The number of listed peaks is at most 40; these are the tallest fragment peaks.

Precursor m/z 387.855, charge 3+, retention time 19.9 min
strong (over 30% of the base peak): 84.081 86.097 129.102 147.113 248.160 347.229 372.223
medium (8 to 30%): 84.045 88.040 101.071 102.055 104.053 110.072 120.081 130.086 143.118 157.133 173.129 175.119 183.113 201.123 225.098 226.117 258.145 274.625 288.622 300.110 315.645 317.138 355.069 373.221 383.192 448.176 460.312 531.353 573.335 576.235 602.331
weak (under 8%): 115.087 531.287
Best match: C[Carbamidomethyl]RMQVDPQK (0.99)
Monoisotopic mass: 1160.5430 Da
Matched intensity: 42%
Bonds covered: 5 of 8
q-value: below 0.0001
From protein: Solute carrier family 25 member 3 (Slc25a3, Q8VEM8)
Location: 86-94
Observed mass: 1160.543 Da
Annotation: 84.05 = Q-NH3 immonium; 84.08 = K-NH3 immonium; 88.04 = D immonium; 101.07 = Q immonium; 104.05 = M immonium; 129.10 = y1-H2O; 130.09 = y1-NH3; 147.11 = y1; 258.15 = y2-NH3; 288.62 = b4^2; 300.11 = b2-NH3; 317.14 = b2; 372.22 = y3; 448.18 = b3; 576.24 = b4

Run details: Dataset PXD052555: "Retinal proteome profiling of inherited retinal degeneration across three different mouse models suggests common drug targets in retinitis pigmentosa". Sampled organism(s): Mus musculus. Recorded for this sample: material: retina; genotype: Pde6b rd10 homozygous; health: retinitis pigmentosa model; time: postnatal day 38; setting: dark rearing to postnatal day 28, then cyclic light rearing for 9 days; sex: male. The proteins had been digested by trypsin. Spectra were acquired by HCD fragmentation; the instrument was Q Exactive.